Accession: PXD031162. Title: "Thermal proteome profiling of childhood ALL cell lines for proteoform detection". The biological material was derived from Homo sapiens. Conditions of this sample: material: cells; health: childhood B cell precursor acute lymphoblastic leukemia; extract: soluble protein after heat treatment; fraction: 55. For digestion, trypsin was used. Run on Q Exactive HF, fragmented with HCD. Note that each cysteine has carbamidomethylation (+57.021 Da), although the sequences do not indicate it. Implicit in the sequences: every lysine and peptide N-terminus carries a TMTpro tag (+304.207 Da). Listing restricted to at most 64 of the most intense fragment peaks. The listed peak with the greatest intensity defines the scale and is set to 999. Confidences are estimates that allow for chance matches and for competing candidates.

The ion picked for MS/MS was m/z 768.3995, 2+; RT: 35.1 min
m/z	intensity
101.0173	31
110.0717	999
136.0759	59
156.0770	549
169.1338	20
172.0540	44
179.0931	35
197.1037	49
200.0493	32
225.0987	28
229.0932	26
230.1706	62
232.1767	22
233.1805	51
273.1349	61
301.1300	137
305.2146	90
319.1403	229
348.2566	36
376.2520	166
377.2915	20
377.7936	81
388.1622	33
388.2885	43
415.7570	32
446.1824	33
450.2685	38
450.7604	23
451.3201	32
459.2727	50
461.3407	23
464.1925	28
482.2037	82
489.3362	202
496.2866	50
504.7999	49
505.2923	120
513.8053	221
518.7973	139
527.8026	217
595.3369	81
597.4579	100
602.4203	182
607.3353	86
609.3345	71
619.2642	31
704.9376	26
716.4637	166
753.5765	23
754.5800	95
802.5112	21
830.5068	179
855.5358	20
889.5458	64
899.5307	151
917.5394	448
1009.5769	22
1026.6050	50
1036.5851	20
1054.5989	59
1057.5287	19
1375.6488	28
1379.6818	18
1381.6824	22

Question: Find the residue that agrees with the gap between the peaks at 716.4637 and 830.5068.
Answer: The peaks are 114.0431 apart, matching asparagine (N) with residue mass 114.0429.

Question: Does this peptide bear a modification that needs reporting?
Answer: The answer is no.

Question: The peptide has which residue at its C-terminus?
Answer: H (histidine).

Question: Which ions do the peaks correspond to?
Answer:
156.0770	y(1)
319.1403	y(2)
482.2037	y(3)
619.2642	y(4)
376.2520	b(1)
489.3362	b(2)
602.4203	b(3)
716.4637	b(4)
830.5068	b(5)
917.5394	b(6)
1054.5989	b(7)
527.8026	b(7) 2+
609.3345	b(8) 2+
301.1300	y(2)-H2O
464.1925	y(3)-H2O
899.5307	b(6)-H2O
1036.5851	b(7)-H2O
518.7973	b(7)-H2O 2+
348.2566	a(1)
461.3407	a(2)
802.5112	a(5)
889.5458	a(6)
1026.6050	a(7)
197.1037	int. SH-CO
225.0987	int. SH
229.0932	int. NN
388.1622	int. SHY
110.0717	imm H
136.0759	imm Y
305.2146	whole tag

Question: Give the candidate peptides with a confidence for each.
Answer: ALLNNSHYYH - 0.99

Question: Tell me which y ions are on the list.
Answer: y1, y2, y3 and y4.

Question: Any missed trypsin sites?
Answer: No missed sites.

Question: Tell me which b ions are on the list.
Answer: b1, b2, b3, b4, b5, b6, b7 and b8.